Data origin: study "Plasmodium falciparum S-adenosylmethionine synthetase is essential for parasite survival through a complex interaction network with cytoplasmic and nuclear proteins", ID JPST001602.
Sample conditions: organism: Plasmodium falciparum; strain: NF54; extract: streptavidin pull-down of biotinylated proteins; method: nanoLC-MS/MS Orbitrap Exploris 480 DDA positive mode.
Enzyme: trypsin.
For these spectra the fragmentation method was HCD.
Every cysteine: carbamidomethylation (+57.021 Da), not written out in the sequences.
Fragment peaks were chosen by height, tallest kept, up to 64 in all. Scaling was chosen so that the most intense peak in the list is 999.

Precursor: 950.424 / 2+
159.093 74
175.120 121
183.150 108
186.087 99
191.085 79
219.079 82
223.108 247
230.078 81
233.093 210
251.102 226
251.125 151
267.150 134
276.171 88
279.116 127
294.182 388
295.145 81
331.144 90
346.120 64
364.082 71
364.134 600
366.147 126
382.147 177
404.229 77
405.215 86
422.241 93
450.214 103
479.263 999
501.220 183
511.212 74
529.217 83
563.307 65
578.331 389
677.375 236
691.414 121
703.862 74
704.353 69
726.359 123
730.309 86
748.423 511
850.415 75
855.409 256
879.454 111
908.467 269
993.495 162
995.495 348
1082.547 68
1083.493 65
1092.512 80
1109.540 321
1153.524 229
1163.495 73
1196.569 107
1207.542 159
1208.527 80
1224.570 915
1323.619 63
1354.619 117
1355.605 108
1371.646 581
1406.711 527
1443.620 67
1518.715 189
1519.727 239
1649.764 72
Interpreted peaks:
479.263,y4
1224.570,y11
364.134,b3-H2O
1371.646,y12
748.423,y7
578.331,y5
294.182,y2
995.495,y9
1109.540,y10
908.467,y8
223.108,a2
1519.727,y13 isotope
251.102,b2
233.093,b2-H2O
1518.715,y13
501.220,a4
382.147,b3
1207.542,y11-NH3
267.150,internal FF-CO
279.116,internal MF
366.147,internal SMF
691.414,y6
1354.619,y12-NH3
186.087,internal GQ
422.241,y3
331.144,internal CGL
276.171,y2-H2O
405.215,y3-NH3
529.217,b4
219.079,internal SM
295.145,internal FF
230.078,internal DN
1092.512,y10-NH3
191.085,internal SM-CO
404.229,y3-H2O
1649.764,y14
Suggested sequence: YSMFFDNSCGLVGQFK, 0.99
PTMs: only the fixed ones
Backbone bonds with an ion: 13 of 15
Neutral mass: 1898.833 Da
Another precursor seems to contribute: YDKLEDECQISFVACNMAGGFLQR (3+, m/z 951.10): y1 175.120, y6 677.375, y8 879.454, y9 993.495, y10 1153.524